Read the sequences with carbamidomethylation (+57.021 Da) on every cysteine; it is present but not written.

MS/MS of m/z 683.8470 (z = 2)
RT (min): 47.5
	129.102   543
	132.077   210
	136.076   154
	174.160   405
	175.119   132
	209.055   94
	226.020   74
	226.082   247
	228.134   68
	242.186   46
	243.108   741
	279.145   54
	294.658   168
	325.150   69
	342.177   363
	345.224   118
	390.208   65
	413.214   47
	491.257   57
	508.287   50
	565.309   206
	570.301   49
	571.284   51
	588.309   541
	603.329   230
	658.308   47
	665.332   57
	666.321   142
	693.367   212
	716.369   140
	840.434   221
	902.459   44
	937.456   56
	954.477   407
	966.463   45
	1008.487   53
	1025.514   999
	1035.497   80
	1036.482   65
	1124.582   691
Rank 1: NQVANFQGYGLR
Conf.: almost certain
Lower-ranked matches: none close
Modifications: none; Elemental formula: C60H91N19O18; Precursor mass error: +0.4 ppm; Cleavages seen: 9 of 11; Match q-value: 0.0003; Observed mass: 1365.679 Da; Residues the ladder does not order: N1-Q2, G10-L11
Matched peaks: 1025.514 y9, 243.108 b2, 1124.582 y10, 954.477 y8, 342.177 b3, 226.082 b2-NH3, 840.434 y7, 693.367 y6, 565.309 y5, 136.076 Y immonium, 175.119 y1, 345.224 y3, 325.150 b3-NH3, 228.134 int QV, 491.257 y4-NH3, 937.456 y8-NH3, 1008.487 y9-NH3, 508.287 y4, 413.214 b4

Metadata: Protein cleavage by trypsin. The data come from Q Exactive HF.